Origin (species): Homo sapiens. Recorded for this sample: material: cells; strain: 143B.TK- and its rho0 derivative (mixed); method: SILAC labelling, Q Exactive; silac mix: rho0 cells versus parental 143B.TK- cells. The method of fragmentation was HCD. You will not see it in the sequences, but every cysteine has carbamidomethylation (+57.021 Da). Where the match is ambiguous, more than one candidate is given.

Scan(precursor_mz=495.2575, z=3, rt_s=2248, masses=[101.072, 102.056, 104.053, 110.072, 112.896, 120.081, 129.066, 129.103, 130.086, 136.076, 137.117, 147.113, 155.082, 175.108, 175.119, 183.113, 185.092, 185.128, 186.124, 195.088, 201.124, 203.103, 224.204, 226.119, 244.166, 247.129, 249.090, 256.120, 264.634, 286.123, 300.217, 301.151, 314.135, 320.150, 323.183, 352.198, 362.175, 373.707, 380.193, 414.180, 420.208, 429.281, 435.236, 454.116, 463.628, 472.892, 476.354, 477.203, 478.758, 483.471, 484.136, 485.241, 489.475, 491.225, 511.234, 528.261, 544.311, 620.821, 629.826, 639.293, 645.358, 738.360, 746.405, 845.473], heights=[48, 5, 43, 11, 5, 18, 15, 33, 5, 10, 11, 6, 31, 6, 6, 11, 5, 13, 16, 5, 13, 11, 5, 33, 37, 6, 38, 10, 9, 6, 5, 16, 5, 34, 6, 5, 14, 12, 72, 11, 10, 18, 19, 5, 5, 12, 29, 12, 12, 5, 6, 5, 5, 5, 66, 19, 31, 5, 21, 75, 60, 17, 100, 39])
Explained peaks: y_1+ +K = 147.113, y_2+ +P = 244.166, y_4+ +GK = 429.281, y_5+ +D = 544.311, y_6+ +T = 645.358, y_6++ = 323.183, y_7+ +T = 746.405, y_7++ = 373.707, y_8+ +V = 845.473, y_12++ = 629.826, b_2+ +PG = 155.082, b_3+ +A = 226.119, b_5+ +PG = 380.193, b_6+ +M = 511.234, b_7+ +Q = 639.293, b_8+ +V = 738.360, y_1-H2O+ = 129.103, y_1-NH3+ = 130.086, y_9-NH3++ = 478.758, y_12-H2O++ = 620.821, a_5+ = 352.198, int. GA = 129.066, int. TT-CO = 175.108, int. VT-H2O = 183.113, int. TT-H2O = 185.092, int. GK = 186.124, int. VT = 201.124, int. TT = 203.103, int. PGM = 286.123, int. DGK = 301.151, int. PGMQ = 414.180, immonium Q = 101.072, immonium M = 104.053
Best hit: PGAPGMQVTTDGKPK
Conf.: secure
Precursor mass error: +0.4 ppm; Taxon: Homo sapiens; Precursor neutral mass: 1482.751 Da; Residues the ladder does not order: P1-G2, P4-G5, G12-K13